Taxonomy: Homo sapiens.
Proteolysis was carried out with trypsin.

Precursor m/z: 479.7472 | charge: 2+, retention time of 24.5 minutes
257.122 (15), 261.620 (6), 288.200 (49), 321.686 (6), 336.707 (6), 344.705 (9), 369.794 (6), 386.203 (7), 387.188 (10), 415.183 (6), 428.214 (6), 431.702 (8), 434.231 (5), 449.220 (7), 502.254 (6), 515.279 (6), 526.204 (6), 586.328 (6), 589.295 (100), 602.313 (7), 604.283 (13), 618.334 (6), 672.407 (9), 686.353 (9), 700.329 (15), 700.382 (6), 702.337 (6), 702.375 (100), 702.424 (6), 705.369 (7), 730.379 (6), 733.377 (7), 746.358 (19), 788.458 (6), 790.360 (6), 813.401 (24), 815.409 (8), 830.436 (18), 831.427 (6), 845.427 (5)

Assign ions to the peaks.
288.200: y2+
589.295: y5+
702.375: y6+
830.436: y7+
257.122: b2+
386.203: y3-NH3+
813.401: y7-NH3+
415.183: LGED internal
428.214: QLGE internal

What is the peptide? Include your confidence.
(cam)-AQLGEDIR (prob. 90%)

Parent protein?
Protein TFG (TFG, Q92734), residues 15 to 22.